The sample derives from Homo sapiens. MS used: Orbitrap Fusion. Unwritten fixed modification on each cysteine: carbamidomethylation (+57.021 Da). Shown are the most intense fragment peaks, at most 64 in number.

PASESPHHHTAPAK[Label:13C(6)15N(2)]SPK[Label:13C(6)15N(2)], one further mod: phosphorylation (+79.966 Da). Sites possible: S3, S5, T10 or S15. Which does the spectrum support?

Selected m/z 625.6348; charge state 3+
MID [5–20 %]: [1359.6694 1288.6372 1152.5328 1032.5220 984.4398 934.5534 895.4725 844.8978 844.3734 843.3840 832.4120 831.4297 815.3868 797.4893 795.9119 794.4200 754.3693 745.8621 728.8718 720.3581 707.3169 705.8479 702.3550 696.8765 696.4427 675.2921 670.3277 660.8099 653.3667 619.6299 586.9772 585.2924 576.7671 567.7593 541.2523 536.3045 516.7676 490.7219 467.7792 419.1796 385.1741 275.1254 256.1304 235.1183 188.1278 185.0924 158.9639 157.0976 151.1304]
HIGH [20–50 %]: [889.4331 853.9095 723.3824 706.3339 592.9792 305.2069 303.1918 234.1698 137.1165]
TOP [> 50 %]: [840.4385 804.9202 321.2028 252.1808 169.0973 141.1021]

The modification lies on S15, hence PASESPHHHTAPAK[Label:13C(6)15N(2)]S[Phospho]PK[Label:13C(6)15N(2)]. It is S15, and not T10, that fits y3 at 419.1796, y6 at 723.3824 and b14^2 at 728.8718. Placement on S15 fits b7 at 706.3339, y6 at 723.3824 and b11 at 1152.5328; placement on S5 does not. Fits S15, not S3: b7 at 706.3339, y6 at 723.3824 and b11 at 1152.5328.

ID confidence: near certain
What each peak is:
  137.1165 y1-H2O
  141.1021 a2
  157.0976 int. SP-CO
  169.0973 b2
  185.0924 int. SP
  234.1698 y2-H2O
  235.1183 int. PH
  252.1808 y2
  256.1304 b3
  275.1254 int. HH
  305.2069 int. PAK[Label:13C(6)15N(2)]
  321.2028 y3-H3PO4
  385.1741 b4
  419.1796 y3
  467.7792 y9-H3PO4^2
  490.7219 b9^2
  516.7676 y9^2
  536.3045 y10-H3PO4^2
  541.2523 b10^2
  567.7593 b11-H2O^2
  576.7671 b11^2
  585.2924 y10^2
  592.9792 p-H3PO4^3
  619.6299 p-H2O^3
  653.3667 y12-H3PO4^2
  660.8099 b13^2
  696.4427 y7-H3PO4
  696.8765 y13-H3PO4^2
  702.3550 y12^2
  706.3339 b7
  720.3581 b14-NH3^2
  723.3824 y6
  728.8718 b14^2
  745.8621 y13^2
  794.4200 y7
  797.4893 y8-H3PO4
  804.9202 y15-H3PO4^2
  815.3868 a8
  840.4385 y16-H3PO4^2
  843.3840 b8
  844.3734 b8+i
  844.8978 y15-H2O^2
  853.9095 y15^2
  889.4331 y16^2
  895.4725 y8
  934.5534 y9-H3PO4
  1032.5220 y9
  1152.5328 b11
  1288.6372 y11-H2O